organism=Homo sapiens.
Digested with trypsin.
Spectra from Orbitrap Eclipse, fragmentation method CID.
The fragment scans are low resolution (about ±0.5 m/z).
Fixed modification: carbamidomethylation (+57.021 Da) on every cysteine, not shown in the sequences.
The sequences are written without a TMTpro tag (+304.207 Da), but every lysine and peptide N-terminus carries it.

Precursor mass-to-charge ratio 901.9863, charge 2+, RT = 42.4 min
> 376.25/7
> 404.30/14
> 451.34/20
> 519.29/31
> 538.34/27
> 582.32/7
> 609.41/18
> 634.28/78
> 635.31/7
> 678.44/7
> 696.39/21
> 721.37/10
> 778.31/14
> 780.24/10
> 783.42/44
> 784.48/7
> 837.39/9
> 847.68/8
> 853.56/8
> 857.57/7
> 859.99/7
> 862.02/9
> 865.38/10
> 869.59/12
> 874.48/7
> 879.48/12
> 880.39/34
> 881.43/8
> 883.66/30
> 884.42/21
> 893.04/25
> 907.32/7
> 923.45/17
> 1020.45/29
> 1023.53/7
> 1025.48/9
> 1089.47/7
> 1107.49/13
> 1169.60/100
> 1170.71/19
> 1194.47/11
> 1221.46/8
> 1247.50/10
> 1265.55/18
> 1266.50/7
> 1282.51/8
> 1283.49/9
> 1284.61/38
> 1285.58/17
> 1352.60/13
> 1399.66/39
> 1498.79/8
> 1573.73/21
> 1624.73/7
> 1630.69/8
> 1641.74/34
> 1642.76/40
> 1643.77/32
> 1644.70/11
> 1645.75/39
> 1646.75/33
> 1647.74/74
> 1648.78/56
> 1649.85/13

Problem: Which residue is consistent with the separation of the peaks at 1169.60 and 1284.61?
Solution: Observed difference: 115.01. Matching residue: aspartate (D). Residue mass: 115.03.

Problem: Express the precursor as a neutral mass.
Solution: A neutral mass of 1801.958 Da follows from (m/z − 1.00728) × 2.

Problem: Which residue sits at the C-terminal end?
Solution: Lysine, symbol K.

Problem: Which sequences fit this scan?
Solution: VDDGSELSSASK
Match confidence: firm

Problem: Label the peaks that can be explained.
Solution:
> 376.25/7 a1
> 404.30/14 b1
> 451.34/20 y1
> 519.29/31 b2
> 538.34/27 y2
> 582.32/7 ?
> 609.41/18 y3
> 634.28/78 b3
> 635.31/7 b3 iso1
> 678.44/7 y4-H2O
> 696.39/21 y4
> 721.37/10 ?
> 778.31/14 b5
> 780.24/10 ?
> 783.42/44 y5
> 784.48/7 y5 iso1
> 837.39/9 ?
> 847.68/8 ?
> 853.56/8 ?
> 857.57/7 ?
> 859.99/7 ?
> 862.02/9 ?
> 865.38/10 ?
> 869.59/12 ?
> 874.48/7 ?
> 879.48/12 y6-NH3
> 880.39/34 ?
> 881.43/8 ?
> 883.66/30 ?
> 884.42/21 ?
> 893.04/25 precursor-H2O(2+)
> 907.32/7 b6
> 923.45/17 ?
> 1020.45/29 b7
> 1023.53/7 ?
> 1025.48/9 y7
> 1089.47/7 b8-H2O
> 1107.49/13 b8
> 1169.60/100 y9
> 1170.71/19 y9 iso1
> 1194.47/11 b9
> 1221.46/8 ?
> 1247.50/10 b10-H2O
> 1265.55/18 b10
> 1266.50/7 b10 iso1
> 1282.51/8 ?
> 1283.49/9 ?
> 1284.61/38 y10
> 1285.58/17 y10 iso1
> 1352.60/13 b11
> 1399.66/39 y11
> 1498.79/8 ?
> 1573.73/21 ?
> 1624.73/7 ?
> 1630.69/8 ?
> 1641.74/34 ?
> 1642.76/40 ?
> 1643.77/32 ?
> 1644.70/11 ?
> 1645.75/39 ?
> 1646.75/33 ?
> 1647.74/74 ?
> 1648.78/56 ?
> 1649.85/13 ?

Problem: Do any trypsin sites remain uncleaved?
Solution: Missed sites: 0.

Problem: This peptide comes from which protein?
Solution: Medium-wave-sensitive opsin 2 (OPN1MW2, P0DN77), residues 341 to 352 (not unique: other genes encoding it, 1).